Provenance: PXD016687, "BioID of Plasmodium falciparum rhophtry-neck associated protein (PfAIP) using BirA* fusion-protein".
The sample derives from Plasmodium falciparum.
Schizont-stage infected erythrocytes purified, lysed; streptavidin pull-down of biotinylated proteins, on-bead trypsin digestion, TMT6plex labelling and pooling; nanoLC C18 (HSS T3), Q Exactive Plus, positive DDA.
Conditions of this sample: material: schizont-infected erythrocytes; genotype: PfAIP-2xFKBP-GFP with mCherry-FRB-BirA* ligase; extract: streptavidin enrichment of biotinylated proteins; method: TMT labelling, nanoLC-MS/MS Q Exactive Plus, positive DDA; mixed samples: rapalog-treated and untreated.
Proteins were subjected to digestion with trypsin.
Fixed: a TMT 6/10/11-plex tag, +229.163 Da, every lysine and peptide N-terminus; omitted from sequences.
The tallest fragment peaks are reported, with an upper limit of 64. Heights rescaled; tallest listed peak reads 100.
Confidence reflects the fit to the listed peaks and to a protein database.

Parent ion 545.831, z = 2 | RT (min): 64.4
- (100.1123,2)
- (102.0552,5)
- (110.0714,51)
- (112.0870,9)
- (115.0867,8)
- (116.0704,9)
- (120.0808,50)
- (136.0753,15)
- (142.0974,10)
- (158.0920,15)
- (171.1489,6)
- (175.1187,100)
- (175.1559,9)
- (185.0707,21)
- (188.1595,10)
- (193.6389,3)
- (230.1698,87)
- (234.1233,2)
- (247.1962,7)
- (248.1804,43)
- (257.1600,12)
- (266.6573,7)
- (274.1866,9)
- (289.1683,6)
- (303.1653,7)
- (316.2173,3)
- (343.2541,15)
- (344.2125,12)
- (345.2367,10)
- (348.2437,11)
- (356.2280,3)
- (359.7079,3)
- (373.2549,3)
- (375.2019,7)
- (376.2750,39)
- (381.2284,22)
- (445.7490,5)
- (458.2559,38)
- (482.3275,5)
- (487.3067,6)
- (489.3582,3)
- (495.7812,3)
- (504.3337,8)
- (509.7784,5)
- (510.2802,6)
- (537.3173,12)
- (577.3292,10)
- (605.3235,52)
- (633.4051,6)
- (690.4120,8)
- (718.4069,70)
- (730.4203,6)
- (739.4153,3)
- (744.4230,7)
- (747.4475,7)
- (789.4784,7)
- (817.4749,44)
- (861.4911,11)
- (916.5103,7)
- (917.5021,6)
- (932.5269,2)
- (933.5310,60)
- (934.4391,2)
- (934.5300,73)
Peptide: NNFLVVR
ID confidence: 99%
Close rivals: none
Modified residues: only the fixed ones; Formula: C47[13C]4H84N13[15N]O12; Matched intensity: 51%; Organism: Plasmodium falciparum; Measured neutral mass: 1089.647 Da; Peptide ends: one end was not made by the enzyme; Order taken from the database: none
Ions assigned: 112.0870 -> imm R-17, 120.0808 -> imm F, 158.0920 -> y1-17, 175.1187 -> y1, 230.1698 -> intact tag, 257.1600 -> y2-17, 274.1866 -> y2, 316.2173 -> a1, 344.2125 -> b1, 356.2280 -> y3-17, 373.2549 -> y3, 375.2019 -> int(NFL), 458.2559 -> b2, 537.3173 -> precursor-17^2+, 577.3292 -> a3, 605.3235 -> b3, 633.4051 -> y5, 690.4120 -> a4, 718.4069 -> b4, 730.4203 -> y6-17, 747.4475 -> y6, 789.4784 -> a5, 817.4749 -> b5